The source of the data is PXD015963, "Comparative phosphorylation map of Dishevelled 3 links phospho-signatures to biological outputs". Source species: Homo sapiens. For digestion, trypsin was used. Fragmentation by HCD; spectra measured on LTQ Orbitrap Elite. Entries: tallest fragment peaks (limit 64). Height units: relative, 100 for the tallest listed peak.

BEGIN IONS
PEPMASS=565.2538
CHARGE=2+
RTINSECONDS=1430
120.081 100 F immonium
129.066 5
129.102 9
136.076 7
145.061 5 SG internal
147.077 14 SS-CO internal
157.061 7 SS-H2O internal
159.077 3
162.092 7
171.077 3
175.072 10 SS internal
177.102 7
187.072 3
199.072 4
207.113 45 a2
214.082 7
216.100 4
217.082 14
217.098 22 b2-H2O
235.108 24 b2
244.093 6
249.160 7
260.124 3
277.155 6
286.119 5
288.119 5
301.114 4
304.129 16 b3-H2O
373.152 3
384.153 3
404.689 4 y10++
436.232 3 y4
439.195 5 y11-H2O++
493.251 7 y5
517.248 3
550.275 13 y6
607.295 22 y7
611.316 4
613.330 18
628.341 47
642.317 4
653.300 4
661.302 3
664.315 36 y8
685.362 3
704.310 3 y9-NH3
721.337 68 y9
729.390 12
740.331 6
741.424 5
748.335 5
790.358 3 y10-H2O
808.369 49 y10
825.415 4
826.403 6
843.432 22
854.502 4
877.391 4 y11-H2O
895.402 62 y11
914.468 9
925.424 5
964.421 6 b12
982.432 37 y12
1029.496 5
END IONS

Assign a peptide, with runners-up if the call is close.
{"FSSSGGGGGGGRF": 0.99}